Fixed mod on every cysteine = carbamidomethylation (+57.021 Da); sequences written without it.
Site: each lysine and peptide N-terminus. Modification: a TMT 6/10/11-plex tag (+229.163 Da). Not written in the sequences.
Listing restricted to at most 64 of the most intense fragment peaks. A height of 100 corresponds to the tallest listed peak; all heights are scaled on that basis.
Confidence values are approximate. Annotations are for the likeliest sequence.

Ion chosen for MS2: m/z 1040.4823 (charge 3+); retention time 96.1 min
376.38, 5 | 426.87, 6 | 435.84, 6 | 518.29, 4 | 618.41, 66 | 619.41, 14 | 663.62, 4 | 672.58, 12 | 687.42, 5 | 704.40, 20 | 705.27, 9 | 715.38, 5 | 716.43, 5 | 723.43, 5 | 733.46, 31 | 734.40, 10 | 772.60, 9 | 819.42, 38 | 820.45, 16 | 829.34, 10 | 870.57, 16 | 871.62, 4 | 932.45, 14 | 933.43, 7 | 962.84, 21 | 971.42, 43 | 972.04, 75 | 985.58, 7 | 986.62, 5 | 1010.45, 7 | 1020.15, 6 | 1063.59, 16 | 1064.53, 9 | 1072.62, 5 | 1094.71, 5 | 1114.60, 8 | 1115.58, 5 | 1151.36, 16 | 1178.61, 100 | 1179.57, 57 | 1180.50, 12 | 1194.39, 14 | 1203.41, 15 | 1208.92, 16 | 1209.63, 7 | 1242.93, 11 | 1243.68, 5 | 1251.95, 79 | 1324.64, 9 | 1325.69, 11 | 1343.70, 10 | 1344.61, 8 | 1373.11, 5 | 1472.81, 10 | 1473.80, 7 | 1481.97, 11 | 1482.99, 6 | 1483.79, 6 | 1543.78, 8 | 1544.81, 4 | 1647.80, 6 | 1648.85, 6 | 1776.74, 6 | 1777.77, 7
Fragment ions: y_1 (376.38); y_6^2+ (435.84); b_3 (518.29); y_4 (618.41); y_4 isotope (619.41); y_10^2+ (672.58); b_5 (704.40); b_5 isotope (705.27); y_5-H2O (715.38); b_12-H2O^2+ (723.43); y_5 (733.46); y_5 isotope (734.40); y_12^2+ (772.60); b_6 (819.42); b_6 isotope (820.45); y_13^2+ (829.34); y_6 (870.57); y_6 isotope (871.62); b_7 (932.45); b_7 isotope (933.43); y_16^2+ (971.42); y_7 (985.58); y_7 isotope (986.62); y_17-H2O^2+ (1020.15); b_8 (1063.59); b_8 isotope (1064.53); y_18^2+ (1094.71); y_8 (1114.60); y_8 isotope (1115.58); y_19^2+ (1151.36); b_9 (1178.61); b_9 isotope (1179.57); b_20^2+ (1194.39); y_20^2+ (1208.92); b_21-H2O^2+ or b_21-NH3^2+ (1242.93); b_21^2+ (1251.95); y_10-H2O (1325.69); y_10 (1343.70); y_10 isotope (1344.61); y_11 (1472.81); y_11 isotope (1473.80); y_12 (1543.78); y_12 isotope (1544.81); b_14 (1647.80); b_14 isotope (1648.85); b_15 (1776.74); b_15 isotope (1777.77)
Candidates:
- GCAADDIMDPTSLAETQEDHN(deam)GGQK [0.95]
Formula: C121[13C]8H205N33[15N]2O50S2 | Matched intensity: 79% | Cleavages seen: 16 of 24 | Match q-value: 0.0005 | Measured neutral mass: 3118.425 Da | Order taken from the database: G1-A3, A4-D5, P10-S12, T16-Q17, G22-Q24

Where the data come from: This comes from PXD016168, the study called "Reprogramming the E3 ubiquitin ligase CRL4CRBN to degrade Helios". The origin of the sample is Homo sapiens. Experimental condition: run type: fraction series; strain: Jurkat; material: cells; health: T-cell acute lymphoblastic leukemia cell line; time: 4 hours; tmt channels: vehicle (DMSO) x3, ALV1 1 µM, ALV2 1 µM; fraction: 14. Digested with trypsin. Instrument: Orbitrap Fusion Lumos, CID. Expect fragment mass errors of up to 0.5 m/z.